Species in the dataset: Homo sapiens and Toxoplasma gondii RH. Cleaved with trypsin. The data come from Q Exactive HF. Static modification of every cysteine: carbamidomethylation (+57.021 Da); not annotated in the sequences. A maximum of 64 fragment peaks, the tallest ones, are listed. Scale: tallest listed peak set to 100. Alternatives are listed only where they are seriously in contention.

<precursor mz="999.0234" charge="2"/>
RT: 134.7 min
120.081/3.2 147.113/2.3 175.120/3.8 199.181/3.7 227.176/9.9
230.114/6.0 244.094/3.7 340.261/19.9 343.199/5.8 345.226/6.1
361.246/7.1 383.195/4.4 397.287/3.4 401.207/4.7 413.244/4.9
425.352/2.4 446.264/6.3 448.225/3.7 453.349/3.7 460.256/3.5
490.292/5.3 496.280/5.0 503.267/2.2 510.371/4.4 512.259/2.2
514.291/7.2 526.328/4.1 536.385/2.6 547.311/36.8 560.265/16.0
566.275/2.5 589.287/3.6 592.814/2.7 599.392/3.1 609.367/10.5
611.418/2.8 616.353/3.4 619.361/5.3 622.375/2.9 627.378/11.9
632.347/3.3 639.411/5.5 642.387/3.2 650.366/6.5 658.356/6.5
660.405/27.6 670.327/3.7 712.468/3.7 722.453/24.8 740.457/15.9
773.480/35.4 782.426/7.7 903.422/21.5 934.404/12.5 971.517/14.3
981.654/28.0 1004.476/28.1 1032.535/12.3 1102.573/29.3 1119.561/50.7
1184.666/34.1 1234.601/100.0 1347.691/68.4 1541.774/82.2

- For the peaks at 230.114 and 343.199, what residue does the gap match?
  Here the gap is 113.085, a match for leucine or isoleucine (L/I) with its residue mass of 113.084.

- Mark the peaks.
  175.12: y1, 345.23: y3, 460.26: y4, 589.29: y5, 1032.54: y10, 1119.56: y11, 1234.60: y12, 1347.69: y13, 1541.77: y15, 230.11: b2, 343.20: b3, 650.37: b6, 496.28: b5-17, 632.35: b6-18, 199.18: int LL-28, 227.18: int LL

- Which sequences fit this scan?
  TQLLGHLDSTTAVAEDIGR (0.99)

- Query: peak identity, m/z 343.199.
  m/z 343.199: b3, the first 3 residues (TQL), charge 1+.

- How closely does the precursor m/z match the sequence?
  Compared with the calculated m/z (999.0185), the error amounts to +4.9 ppm.

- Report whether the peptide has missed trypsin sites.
  Missed cleavages: none.

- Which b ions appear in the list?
  b2, b3 and b6.